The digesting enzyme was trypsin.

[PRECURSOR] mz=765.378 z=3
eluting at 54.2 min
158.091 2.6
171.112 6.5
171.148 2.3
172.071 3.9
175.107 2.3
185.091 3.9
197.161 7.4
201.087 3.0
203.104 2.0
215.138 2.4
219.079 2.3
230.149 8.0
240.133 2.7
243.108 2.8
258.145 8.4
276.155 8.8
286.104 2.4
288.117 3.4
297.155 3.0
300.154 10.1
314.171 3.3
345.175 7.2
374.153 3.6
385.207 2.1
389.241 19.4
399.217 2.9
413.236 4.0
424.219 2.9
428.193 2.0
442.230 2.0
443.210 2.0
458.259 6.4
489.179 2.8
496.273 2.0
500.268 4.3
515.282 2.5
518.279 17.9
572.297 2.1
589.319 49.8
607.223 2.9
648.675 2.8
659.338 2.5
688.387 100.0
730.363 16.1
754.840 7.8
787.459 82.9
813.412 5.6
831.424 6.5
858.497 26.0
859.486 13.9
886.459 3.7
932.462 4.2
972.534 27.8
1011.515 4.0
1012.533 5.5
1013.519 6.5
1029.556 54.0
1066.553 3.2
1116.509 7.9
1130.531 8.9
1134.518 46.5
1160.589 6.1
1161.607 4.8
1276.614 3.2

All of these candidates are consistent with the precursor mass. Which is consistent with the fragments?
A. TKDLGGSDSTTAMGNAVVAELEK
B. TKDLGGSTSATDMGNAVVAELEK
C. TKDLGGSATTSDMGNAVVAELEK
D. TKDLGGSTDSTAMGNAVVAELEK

Answer: C, TKDLGGSATTSDMGNAVVAELEK. Ion matches (b and y): 18 for A, 19 for B, 21 for C and 18 for D.

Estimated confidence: near certain, 99%
Fragment ions:
  171.112 internal-LG
  172.071 internal-GN
  175.107 internal-TT-CO
  185.091 internal-TT-H2O
  201.087 internal-AE
  203.104 internal-TT
  230.149 b(2)
  243.108 internal-GNA
  258.145 b(5)^2
  276.155 y(2)
  300.154 internal-VAE
  314.171 internal-AEL
  345.175 b(3)
  389.241 y(3)
  413.236 internal-VAEL
  443.210 internal-AELE
  458.259 b(4)
  500.268 y(4)-H2O
  515.282 b(5)
  518.279 y(4)
  572.297 b(6)
  589.319 y(5)
  659.338 b(7)
  688.387 y(6)
  730.363 b(8)
  787.459 y(7)
  813.412 b(9)-H2O
  831.424 b(9)
  858.497 y(8)
  932.462 b(10)
  972.534 y(9)
  1012.533 y(10)-NH3
  1029.556 y(10)
  1116.509 b(12)-H2O
  1134.518 b(12)
  1160.589 y(11)